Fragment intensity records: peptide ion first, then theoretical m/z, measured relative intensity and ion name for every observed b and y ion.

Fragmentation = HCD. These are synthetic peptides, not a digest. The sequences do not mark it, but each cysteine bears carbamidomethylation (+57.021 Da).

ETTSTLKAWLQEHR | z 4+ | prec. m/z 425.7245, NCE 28
456.918  100 "y11+++"
569.279  88 "y4"
441.220  65 "y3"
534.291  64 "y8++"
590.833  64 "y9++"
641.357  64 "y10++"
427.907  57 "y10+++"
684.873  55 "y11++"
312.178  43 "y2"
175.119  38 "y1"
470.243  38 "y7++"
490.600  37 "y12+++"
682.363  34 "y5"
939.480  24 "y7"
341.685  18 "y5++"
394.224  18 "y9+++"
434.725  18 "y6++"
868.442  17 "y6"
285.143  11 "y4++"
416.724  10 "b8++"
356.530  9 "y8+++"
156.593  6 "y2++"
735.397  5 "y12++"
381.206  4 "b7++"

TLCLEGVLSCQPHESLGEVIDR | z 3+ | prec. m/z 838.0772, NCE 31
1251.633  100 "y11"
948.468  83 "y17++"
870.423  75 "y15++"
813.881  58 "y14++"
1012.989  54 "y18++"
175.119  40 "y1"
375.170  38 "b3"
1069.531  38 "y19++"
1149.546  32 "y20++"
1017.521  29 "y9"
215.139  26 "b2"
688.362  25 "y6"
888.479  20 "y8"
626.320  14 "y11++"
770.365  14 "y13++"
801.446  9 "y7"
577.794  8 "y10++"

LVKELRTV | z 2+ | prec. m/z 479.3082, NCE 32
745.457  100 "y6"
617.362  62 "y5"
373.232  50 "y6++"
488.319  30 "y4"
844.525  14 "y7"
422.766  13 "y7++"
213.160  10 "b2"
470.297  4 "b4"
375.235  3 "y3"
219.134  2 "y2"
370.245  1 "b6++"

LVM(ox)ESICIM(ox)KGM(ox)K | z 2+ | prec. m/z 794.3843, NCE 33
213.160  100 "b2"
360.195  78 "b3"
899.415  61 "y7"
688.308  59 "y11++"
351.170  51 "y3"
1099.531  39 "y9"
479.265  31 "y4"
626.300  31 "y5"
1012.499  31 "y8"
1228.573  31 "y10"
739.384  16 "y6"
489.238  14 "b4"
147.113  12 "y1"
294.148  12 "y2"
737.842  11 "y12++"
576.270  10 "b5"
647.814  10 "b11++"

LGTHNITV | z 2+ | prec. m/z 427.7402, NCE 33
523.262  100 "b5"
118.086  59 "y1"
219.134  51 "y2"
636.346  34 "b6"
110.071  23 "H immonium"
409.219  11 "b4"
262.135  10 "b5++"
171.113  8 "b2"
737.394  6 "b7"

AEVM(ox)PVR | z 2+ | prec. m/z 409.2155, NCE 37
371.240  100 "y3"
201.087  49 "b2"
175.119  43 "y1"
518.276  20 "y4"
617.344  12 "y5"
300.155  7 "b3"
259.641  4 "y4++"
274.187  4 "y2"